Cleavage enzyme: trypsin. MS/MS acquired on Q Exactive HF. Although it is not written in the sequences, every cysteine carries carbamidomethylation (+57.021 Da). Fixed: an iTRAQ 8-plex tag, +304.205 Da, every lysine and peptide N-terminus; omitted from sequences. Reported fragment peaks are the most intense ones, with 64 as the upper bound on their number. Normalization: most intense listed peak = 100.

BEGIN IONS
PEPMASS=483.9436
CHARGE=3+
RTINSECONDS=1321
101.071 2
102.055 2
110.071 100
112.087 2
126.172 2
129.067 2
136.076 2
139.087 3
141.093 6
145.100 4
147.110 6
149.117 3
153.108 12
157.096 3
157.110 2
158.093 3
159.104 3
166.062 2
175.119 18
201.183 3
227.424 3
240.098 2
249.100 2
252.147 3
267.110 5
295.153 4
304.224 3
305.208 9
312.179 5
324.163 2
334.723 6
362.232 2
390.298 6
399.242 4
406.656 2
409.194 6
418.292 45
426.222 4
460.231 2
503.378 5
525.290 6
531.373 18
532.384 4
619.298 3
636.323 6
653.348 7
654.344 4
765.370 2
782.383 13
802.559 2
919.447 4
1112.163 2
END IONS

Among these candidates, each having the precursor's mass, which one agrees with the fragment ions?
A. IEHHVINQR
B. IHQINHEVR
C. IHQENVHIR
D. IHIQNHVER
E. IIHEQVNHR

E = IIHEQVNHR. Ion types: b and y; matched: 2 for A, 3 for B, 2 for C, 5 for D and 12 for E.

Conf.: 99%
Annotated peaks: 101.07 [immonium Q], 102.06 [immonium E], 110.07 [immonium H], 112.09 [immonium R-NH3], 158.09 [y1-NH3], 175.12 [y1], 249.10 [internal HE-H2O], 267.11 [internal HE], 295.15 [y2-NH3], 312.18 [y2], 334.72 [b3++], 390.30 [a1], 399.24 [b4++], 409.19 [y3-NH3], 418.29 [b1], 426.22 [y3], 460.23 [y7++], 503.38 [a2], 525.29 [y4], 531.37 [b2], 636.32 [y5-NH3], 653.35 [y5], 765.37 [y6-NH3], 782.38 [y6], 919.45 [y7]